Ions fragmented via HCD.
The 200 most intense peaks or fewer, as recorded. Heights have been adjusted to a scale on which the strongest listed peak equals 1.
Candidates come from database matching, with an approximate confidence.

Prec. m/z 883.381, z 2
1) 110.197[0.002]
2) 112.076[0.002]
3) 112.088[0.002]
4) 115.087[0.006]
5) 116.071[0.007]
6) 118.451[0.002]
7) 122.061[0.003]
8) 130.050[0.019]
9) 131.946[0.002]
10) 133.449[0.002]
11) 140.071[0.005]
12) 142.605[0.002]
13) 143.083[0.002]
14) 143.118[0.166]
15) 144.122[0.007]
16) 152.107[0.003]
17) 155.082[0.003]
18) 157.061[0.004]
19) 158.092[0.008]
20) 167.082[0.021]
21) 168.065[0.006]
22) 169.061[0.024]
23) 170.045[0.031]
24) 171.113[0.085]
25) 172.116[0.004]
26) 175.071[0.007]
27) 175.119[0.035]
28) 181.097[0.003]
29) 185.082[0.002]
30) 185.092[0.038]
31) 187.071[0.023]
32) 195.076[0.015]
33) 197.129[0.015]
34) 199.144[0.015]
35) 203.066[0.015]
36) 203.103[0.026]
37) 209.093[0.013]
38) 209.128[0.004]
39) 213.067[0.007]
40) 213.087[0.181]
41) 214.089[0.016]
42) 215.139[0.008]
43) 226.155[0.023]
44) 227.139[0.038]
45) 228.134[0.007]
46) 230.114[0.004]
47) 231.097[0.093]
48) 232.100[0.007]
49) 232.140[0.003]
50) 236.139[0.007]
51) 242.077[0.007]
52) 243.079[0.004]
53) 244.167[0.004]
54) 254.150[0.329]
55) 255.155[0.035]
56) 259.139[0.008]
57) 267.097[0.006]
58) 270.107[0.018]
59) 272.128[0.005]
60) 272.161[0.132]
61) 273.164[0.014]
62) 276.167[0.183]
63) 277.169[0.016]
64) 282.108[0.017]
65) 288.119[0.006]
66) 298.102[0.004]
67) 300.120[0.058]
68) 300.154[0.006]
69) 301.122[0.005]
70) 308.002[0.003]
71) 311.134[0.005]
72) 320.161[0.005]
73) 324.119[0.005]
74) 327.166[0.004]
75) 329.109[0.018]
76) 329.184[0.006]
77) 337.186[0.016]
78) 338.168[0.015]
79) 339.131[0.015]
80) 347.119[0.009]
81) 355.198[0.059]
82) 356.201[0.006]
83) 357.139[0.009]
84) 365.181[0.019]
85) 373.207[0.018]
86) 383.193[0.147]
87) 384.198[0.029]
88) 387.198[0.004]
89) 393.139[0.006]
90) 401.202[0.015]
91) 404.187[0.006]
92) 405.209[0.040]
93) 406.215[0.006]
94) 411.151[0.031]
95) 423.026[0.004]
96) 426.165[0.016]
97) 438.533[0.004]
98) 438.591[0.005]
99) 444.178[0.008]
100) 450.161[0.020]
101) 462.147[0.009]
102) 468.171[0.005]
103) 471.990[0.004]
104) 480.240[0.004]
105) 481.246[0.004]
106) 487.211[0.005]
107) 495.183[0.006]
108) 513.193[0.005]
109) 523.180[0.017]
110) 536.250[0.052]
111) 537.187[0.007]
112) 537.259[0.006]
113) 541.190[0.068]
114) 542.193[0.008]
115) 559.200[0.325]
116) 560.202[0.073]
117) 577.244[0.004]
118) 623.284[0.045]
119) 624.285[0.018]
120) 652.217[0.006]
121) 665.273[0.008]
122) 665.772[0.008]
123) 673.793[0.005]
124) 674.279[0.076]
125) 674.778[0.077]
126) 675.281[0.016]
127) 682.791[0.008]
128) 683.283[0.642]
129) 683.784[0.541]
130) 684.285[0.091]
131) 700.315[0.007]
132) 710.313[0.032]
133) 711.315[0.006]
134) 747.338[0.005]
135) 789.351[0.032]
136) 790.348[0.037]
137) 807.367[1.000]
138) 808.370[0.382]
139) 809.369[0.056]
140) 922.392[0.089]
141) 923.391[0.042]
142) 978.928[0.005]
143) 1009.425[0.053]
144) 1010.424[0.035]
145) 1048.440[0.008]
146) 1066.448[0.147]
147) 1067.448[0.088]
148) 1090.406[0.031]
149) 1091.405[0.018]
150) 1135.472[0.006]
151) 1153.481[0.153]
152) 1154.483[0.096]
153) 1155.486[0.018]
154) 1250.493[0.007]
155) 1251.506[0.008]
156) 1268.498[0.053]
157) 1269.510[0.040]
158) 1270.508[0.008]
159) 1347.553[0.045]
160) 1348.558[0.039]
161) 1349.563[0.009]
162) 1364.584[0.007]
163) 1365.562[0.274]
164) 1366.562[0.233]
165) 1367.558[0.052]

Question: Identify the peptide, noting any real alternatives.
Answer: {"GLTEPN(deam)SGSDPSSMETR": "99%"}

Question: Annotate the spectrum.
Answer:
  112.088 Imm-R-NH3
  143.118 a2
  144.122 a2 M+1
  157.061 int(SS-H2O)
  158.092 y1-NH3
  167.082 int(PS-H2O)
  171.113 b2
  172.116 b2 M+1
  175.071 int(SS)
  175.119 y1
  185.092 int(PS)
  197.129 int(LT-H2O)
  203.066 int(N(deam)S)
  203.103 int(TE-CO)
  213.087 int(PN(deam))
  214.089 int(PN(deam)) M+1
  215.139 int(LT)
  231.097 int(TE)
  232.100 int(TE) M+1
  244.167 a3
  254.150 b3-H2O
  255.155 b3-H2O M+1
  259.139 y2-NH3
  272.161 b3
  273.164 b3 M+1
  276.167 y2
  277.169 y2 M+1
  282.108 int(PN(deam)S-H2O)
  300.120 int(PN(deam)S)
  301.122 int(PN(deam)S) M+1
  347.119 int(N(deam)SGS)
  357.139 int(PN(deam)SG)
  373.207 a4
  383.193 b4-H2O
  384.198 b4-H2O M+1
  387.198 y3-H2O
  401.202 b4
  405.209 y3
  406.215 y3 M+1
  536.250 y4
  559.200 int(PN(deam)SGSD)
  560.202 int(PN(deam)SGSD) M+1
  577.244 y11(2+)
  623.284 y5
  624.285 y5 M+1
  674.279 y13-H2O(2+)
  674.778 y13-H2O(2+) M+1
  675.281 y13-H2O(2+) M+2
  683.283 y13(2+)
  683.784 y13(2+) M+1
  684.285 y13(2+) M+2
  700.315 b7
  710.313 y6
  711.315 y6 M+1
  789.351 y7-H2O
  790.348 y7-NH3
  807.367 y7
  808.370 y7 M+1
  809.369 y7 M+2
  922.392 y8
  923.391 y8 M+1
  1009.425 y9
  1010.424 y9 M+1
  1048.440 y10-H2O
  1066.448 y10
  1067.448 y10 M+1
  1135.472 y11-H2O
  1153.481 y11
  1154.483 y11 M+1
  1155.486 y11 M+2
  1250.493 y12-H2O
  1251.506 y12-H2O M+1
  1268.498 y12
  1269.510 y12 M+1
  1270.508 y12 M+2
  1347.553 y13-H2O
  1348.558 y13-H2O M+1
  1349.563 y13-H2O M+2
  1365.562 y13
  1366.562 y13 M+1
  1367.558 y13 M+2

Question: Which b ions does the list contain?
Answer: b2, b3, b4 and b7.